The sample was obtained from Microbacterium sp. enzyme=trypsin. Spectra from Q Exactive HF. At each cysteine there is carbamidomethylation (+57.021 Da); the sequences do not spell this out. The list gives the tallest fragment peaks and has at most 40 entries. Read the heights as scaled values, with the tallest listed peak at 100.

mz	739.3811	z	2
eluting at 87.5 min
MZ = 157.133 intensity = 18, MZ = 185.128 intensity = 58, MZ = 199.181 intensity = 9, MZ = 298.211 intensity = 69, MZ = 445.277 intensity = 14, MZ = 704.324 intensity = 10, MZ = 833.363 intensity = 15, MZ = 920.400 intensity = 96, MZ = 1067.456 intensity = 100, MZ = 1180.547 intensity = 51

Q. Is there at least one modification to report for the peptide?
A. No, there is none to report.

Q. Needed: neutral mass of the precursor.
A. Neutral mass: 1476.748 Da; formula: (m/z − 1.00728) × 2.

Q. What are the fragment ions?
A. a2 at 157.133, b2 at 185.128, b3 at 298.211, int AILF at 445.277, y6 at 704.324, y7 at 833.363, y8 at 920.400, y9 at 1067.456, y10 at 1180.547

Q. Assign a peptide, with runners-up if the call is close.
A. IAILFSEEDDVAR (confidence 99%)

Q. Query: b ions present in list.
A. b2 and b3.

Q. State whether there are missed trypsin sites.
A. Missed sites: 0.

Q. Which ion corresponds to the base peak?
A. Ion: y9. m/z: 1067.456. Corresponds to the last 9 residues (FSEEDDVAR), charge 1+.

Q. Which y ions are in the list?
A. y6, y7, y8, y9 and y10.